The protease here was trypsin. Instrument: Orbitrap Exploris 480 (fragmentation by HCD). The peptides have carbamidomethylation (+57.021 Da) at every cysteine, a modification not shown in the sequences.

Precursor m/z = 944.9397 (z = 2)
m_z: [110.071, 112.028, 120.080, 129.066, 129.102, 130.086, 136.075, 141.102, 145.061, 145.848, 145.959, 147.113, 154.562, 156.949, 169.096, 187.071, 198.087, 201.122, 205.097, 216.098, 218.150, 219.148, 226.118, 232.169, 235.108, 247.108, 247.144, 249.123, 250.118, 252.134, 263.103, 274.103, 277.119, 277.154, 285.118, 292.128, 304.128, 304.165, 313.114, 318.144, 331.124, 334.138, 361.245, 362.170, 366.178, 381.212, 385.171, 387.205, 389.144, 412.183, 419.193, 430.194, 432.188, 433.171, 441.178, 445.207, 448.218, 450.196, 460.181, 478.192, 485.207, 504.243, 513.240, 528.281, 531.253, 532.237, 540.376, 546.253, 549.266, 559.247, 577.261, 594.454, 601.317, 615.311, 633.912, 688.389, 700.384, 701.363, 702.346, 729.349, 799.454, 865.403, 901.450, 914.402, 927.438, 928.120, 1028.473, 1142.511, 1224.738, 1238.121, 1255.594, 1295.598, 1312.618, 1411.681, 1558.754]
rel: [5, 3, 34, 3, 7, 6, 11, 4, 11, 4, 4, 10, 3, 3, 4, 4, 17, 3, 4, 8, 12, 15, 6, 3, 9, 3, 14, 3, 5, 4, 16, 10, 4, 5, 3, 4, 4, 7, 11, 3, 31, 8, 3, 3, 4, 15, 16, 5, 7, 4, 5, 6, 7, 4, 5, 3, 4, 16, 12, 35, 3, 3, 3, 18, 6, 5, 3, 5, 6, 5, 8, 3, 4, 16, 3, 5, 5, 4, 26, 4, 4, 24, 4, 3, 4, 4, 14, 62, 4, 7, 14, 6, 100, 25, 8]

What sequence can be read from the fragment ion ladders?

The precursor has m/z 944.9397 and charge 2+, which gives a neutral mass of 1887.865 Da.

The y series is read from the C-terminus and starts from water plus a proton (19.018):
y1 147.113: +128.095 = K
y2 218.150: +71.037 = A
y3 381.212: +163.062 = Y
y4 528.281: +147.069 = F
y5 615.311: +87.030 = S
y6 702.346: +87.035 = S
y7 865.403: +163.057 = Y
y8 1028.473: +163.070 = Y
y9 1142.511: +114.038 = N
y10 1255.594: +113.083 = L/I
y11 1312.618: +57.024 = G
y12 1411.681: +99.063 = V
y13 1558.754: +147.073 = F
Delta mass, final y ion to intact peptide (MH+): 330.12 = residues left unassigned

The b series is read from the N-terminus and starts from a proton (1.007):
b2 145.061: +144.054 = a gap (could be G + S, in either order)
b3 216.098: +71.037 = A
b4 331.124: +115.026 = D
b5 478.192: +147.068 = F
b6 577.261: +99.069 = V

That gives [gap 144.054]ADFVGLNYYSSFYAK; these steps do not settle the rest. L stands for leucine or isoleucine, which have the same mass.

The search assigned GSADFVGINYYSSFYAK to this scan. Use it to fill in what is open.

144.054 = GS (calculated 144.053)
Calculated mass 1887.868 Da; observed 1887.865 Da.

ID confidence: 0.99
Peaks accounted for:
147.11	y1 +K
218.15	y2 +A
381.21	y3 +Y
528.28	y4 +F
615.31	y5 +S
702.35	y6 +S
865.40	y7 +Y
1028.47	y8 +Y
1142.51	y9 +N
1255.59	y10 +I
1312.62	y11 +G
1411.68	y12 +V
1558.75	y13 +F
145.06	b2 +GS
216.10	b3 +A
331.12	b4 +D
478.19	b5 +F
577.26	b6 +V
129.10	y1-H2O
130.09	y1-NH3
201.12	y2-NH3
1295.60	y11-NH3
198.09	b3-H2O
313.11	b4-H2O
460.18	b5-H2O
559.25	b6-H2O
729.35	b8-H2O
450.20	a5
549.27	a6
187.07	internal AD
219.15	internal FV-CO
235.11	internal SF
247.14	internal FV
263.10	internal DF
274.10	internal SAD
304.17	internal FVG
334.14	internal ADF
362.17	internal DFV
419.19	internal DFVG
441.18	internal NYY
448.22	internal GINY
120.08	imm F
136.08	imm Y